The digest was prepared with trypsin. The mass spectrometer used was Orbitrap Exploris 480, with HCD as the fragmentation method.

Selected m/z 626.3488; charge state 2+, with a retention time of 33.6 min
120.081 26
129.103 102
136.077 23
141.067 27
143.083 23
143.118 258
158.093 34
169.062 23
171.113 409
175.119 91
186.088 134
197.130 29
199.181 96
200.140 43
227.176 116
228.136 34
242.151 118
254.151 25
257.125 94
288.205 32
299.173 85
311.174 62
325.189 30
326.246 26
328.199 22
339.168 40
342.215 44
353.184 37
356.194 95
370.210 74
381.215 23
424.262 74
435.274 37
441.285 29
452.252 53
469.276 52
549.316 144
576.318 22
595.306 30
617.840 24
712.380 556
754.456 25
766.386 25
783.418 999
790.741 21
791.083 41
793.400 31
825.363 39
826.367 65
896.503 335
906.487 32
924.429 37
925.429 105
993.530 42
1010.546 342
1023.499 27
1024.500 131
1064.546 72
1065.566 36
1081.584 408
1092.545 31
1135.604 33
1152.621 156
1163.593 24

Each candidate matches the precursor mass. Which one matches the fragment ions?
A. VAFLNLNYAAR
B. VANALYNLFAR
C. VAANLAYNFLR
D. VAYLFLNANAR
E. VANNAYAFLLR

C, sequence VAANLAYNFLR. A count of matched b and y ions gives 4 for A, 8 for B, 14 for C, 4 for D and 5 for E.

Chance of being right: 0.99
Peak assignments: F immonium at 120.081; Y immonium at 136.077; internal AA at 143.083; a2 at 143.118; y1-NH3 at 158.093; b2 at 171.113; y1 at 175.119; internal AN at 186.088; internal NL-CO at 200.140; internal NL at 228.136; b3 at 242.151; internal AAN at 257.125; y2 at 288.205; internal ANL at 299.173; a4 at 328.199; b4-NH3 at 339.168; b4 at 356.194; internal AANL at 370.210; y3 at 435.274; a5 at 441.285; b5-NH3 at 452.252; b5 at 469.276; y4 at 549.316; parent-NH3 2+ at 617.840; y5 at 712.380; y6-NH3 at 766.386; y6 at 783.418; y7 at 896.503; y8 at 1010.546; y9-NH3 at 1064.546; y9 at 1081.584; y10 at 1152.621
Looks chimeric with: ILVVDDAAFMR (2+), giving b2 at 227.176; b3 at 326.246; y5 at 595.306; y7 at 825.363; y8 at 924.429; y9 at 1023.499